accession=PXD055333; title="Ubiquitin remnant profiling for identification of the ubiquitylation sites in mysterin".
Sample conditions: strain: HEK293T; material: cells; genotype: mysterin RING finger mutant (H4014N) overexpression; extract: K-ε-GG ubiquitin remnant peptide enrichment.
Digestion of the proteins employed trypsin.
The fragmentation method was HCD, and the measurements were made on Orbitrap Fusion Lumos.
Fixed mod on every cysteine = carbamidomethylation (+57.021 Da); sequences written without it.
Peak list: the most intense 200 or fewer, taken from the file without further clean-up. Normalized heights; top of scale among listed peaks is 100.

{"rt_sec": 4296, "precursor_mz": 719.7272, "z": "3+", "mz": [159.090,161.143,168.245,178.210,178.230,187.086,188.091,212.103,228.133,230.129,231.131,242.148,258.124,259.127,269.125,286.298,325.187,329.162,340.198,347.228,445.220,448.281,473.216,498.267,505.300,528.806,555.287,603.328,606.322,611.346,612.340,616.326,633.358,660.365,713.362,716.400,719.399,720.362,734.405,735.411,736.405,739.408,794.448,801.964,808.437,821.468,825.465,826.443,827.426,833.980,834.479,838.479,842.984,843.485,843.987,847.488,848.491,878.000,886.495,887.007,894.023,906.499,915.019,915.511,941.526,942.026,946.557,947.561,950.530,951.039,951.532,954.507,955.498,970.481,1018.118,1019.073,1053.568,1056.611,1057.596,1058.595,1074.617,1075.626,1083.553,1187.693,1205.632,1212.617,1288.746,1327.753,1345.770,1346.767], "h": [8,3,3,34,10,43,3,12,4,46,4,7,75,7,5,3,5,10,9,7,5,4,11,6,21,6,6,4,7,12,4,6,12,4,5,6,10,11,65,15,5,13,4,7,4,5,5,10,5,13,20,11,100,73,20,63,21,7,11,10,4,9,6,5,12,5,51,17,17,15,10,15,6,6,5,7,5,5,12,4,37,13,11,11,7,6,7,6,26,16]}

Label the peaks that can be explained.
159.090 W immonium
228.133 int QV
230.129 a2
231.131 a2+i
242.148 int IQ
258.124 b2
259.127 b2+i
329.162 b3
340.198 int PK(+114.04)
347.228 y3
445.220 a5
448.281 y4
473.216 b5
498.267 int PK(+114.04)GT
505.300 y5
528.806 y10-H2O^2
606.322 b11^2
616.326 y6-NH3
633.358 y6
716.400 y7-H2O
734.405 y7
735.411 y7+i
739.408 int PK(+114.04)GTIQ
794.448 y14^2
833.980 y15-H2O^2
834.479 y15-NH3^2
842.984 y15^2
843.485 y15^2+i
843.987 y15^2+2i
847.488 y8
848.491 y8+i
878.000 y16-NH3^2
886.495 y16^2
906.499 y17-NH3^2
915.019 y17^2
941.526 y18-H2O^2
942.026 y18-H2O^2+i
946.557 y9
947.561 y9+i
950.530 y18^2
951.039 y18^2+i
951.532 y18^2+2i
970.481 b9
1056.611 y10-H2O
1057.596 y10-NH3
1058.595 y10-NH3+i
1074.617 y10
1075.626 y10+i
1083.553 b10
1187.693 y11
1288.746 y12
1327.753 y13-H2O
1345.770 y13
1346.767 y13+i

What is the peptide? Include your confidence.
1. AWAGSPK(+114.04)GTIQVITQGTSLK (prob. 99%)

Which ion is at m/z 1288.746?
The peak at m/z 1288.746 is the ion y12, which here means the last 12 residues (TIQVITQGTSLK), charge 1+.

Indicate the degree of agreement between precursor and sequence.
Calculated m/z: 719.7269; error: +0.4 ppm.

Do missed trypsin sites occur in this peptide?
No missed sites.